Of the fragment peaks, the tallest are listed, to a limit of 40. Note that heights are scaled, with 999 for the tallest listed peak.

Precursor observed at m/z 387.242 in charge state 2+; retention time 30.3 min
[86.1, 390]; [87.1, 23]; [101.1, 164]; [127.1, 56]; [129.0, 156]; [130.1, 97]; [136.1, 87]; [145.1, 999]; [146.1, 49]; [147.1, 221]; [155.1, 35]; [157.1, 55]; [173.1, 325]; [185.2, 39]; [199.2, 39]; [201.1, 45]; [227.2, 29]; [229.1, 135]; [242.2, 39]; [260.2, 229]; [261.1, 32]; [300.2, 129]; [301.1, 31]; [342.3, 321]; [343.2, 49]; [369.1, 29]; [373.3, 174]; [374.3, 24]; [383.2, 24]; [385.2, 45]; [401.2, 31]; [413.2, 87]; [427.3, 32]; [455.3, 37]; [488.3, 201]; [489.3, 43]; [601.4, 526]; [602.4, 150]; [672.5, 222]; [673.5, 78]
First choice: TALDLLK
Reliability: very strong, 99%
Competing matches: none close
Modified residues: none | Chemical formula: C35H64N8O11 | Matched intensity: 71% | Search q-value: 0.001 | From protein: Peptidase S74 domain-containing protein (Ccel_1519, B8I245) | Protein positions: 1826-1832 | Measured neutral mass: 772.469 Da | Order not fixed by the main ion series: none
Ions assigned:
- 86.1: L/I immonium
- 129.0: y1-H2O
- 145.1: a2
- 147.1: y1
- 155.1: b2-H2O
- 173.1: b2
- 242.2: y2-H2O
- 260.2: y2
- 373.3: y3
- 374.3: y3+i
- 383.2: b4-H2O
- 401.2: b4
- 488.3: y4
- 489.3: y4+i
- 601.4: y5
- 602.4: y5+i
- 672.5: y6
- 673.5: y6+i

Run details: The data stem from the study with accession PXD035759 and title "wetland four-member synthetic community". Recorded for this sample: organism: Ruminiclostridium cellulolyticum + Desulfovibrio vulgaris + Methanospirillum hungatei + Methanosaeta concilii; strain: H10 + Hildenborough + JF-1 + GP6; material: cells (quad-culture cell pellet); medium: modified VM medium with 10 g/L cellulose. The digestion used trypsin. Fragment spectra were generated by HCD and measured on LTQ Orbitrap Elite. Expect fragment mass errors of up to 0.5 m/z.